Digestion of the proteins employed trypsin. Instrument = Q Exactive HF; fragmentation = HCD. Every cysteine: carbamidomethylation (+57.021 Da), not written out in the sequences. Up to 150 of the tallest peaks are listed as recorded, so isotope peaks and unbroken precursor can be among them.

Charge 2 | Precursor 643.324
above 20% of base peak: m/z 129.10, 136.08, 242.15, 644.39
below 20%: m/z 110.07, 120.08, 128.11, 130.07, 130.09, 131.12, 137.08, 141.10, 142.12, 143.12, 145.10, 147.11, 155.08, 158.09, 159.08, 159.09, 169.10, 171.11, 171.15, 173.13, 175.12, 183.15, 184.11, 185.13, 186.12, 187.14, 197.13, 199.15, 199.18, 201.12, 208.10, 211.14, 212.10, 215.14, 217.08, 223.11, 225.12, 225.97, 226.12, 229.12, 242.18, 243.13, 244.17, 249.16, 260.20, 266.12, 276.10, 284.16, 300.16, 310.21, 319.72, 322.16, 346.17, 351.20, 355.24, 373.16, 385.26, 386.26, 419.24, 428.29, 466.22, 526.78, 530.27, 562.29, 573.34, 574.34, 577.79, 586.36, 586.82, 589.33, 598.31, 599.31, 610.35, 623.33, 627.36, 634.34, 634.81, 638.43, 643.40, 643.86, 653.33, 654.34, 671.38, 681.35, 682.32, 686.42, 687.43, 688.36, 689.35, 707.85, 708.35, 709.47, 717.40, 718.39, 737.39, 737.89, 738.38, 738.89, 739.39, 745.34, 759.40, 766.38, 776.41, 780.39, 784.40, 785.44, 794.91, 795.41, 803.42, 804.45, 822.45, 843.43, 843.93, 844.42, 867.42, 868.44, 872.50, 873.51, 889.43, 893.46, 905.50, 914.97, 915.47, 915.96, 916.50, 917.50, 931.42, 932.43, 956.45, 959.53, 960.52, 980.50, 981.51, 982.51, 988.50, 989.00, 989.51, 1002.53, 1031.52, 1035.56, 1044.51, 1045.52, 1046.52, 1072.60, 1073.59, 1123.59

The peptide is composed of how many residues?
9 residues.

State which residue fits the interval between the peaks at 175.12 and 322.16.
The residue mass of methionine (M) with oxidation is 147.04, which matches the gap of 147.04.

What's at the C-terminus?
Arginine (R).

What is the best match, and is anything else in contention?
LQLWM(ox)YLM(ox)R [high]

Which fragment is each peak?
175.12  y1
322.16  y2
598.31  y4
745.34  y5
931.42  y6
466.22  y6^2
1044.51  y7
242.15  b2
355.24  b3
688.36  b5
158.09  y1-NH3
681.35  y5-CH4SO
980.50  y7-CH4SO
225.12  b2-NH3
634.81  parent-NH3^2
136.08  imm. Y
159.09  imm. W
137.08  imm. Y M+1
932.43  y6 M+1
981.51  y7-CH4SO M+1